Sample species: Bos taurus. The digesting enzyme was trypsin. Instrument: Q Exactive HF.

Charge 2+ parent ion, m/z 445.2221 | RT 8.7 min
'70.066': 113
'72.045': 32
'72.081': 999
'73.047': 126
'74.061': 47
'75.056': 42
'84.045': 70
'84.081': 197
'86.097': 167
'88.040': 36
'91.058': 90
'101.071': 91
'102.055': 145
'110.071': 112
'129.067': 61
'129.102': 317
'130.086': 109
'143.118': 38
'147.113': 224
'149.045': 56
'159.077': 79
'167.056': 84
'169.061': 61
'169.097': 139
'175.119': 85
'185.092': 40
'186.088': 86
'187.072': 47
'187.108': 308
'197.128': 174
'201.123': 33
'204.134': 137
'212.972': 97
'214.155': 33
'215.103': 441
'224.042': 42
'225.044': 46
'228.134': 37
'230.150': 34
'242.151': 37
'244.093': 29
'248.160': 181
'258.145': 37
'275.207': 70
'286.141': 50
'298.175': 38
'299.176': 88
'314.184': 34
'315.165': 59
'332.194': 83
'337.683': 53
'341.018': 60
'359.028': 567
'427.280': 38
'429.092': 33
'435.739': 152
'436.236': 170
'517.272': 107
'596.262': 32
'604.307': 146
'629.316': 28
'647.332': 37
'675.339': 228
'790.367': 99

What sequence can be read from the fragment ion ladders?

For precursor m/z 445.2221 and charge 2+: neutral mass 888.430 Da.

In the y series, reading runs from the C-terminus and begins at water plus a proton (19.018):
y1 147.113: +128.095 = K
y2 204.134: +57.021 = G
y3 332.194: +128.060 = Q
y5 517.272: +185.078 = a gap that fits A + N, or G + Q (order open)
y6 604.307: +87.035 = S
y7 675.339: +71.032 = A
y8 790.367: +115.028 = D
MH+ - last y ion: 99.07 = V

From a start of one proton (1.007), the b ions read from the N-terminal end:
b2 215.103: +214.096 = a gap that fits D + V (order open)
b3 286.141: +71.038 = A

The steps fix VDAS[185.078 Da]QGK, where a mass stands for residues that they leave open.

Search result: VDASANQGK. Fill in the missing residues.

AN weighs 185.080, for the gap of 185.078.
The whole peptide comes to 888.430 Da, against 888.430 measured.

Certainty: 0.99
Marked peaks:
72.081 imm. V
215.103 b2
129.102 y1-H2O
187.108 a2
675.339 y7
147.113 y1
84.081 imm. K-NH3
604.307 y6
204.134 y2
130.086 y1-NH3
517.272 y5
790.367 y8
101.071 imm. Q
186.088 internal AN
332.194 y3
159.077 internal AS
84.045 imm. Q-NH3
315.165 y3-NH3
286.141 b3
187.072 internal DA
258.145 a3
88.040 imm. D
314.184 y3-H2O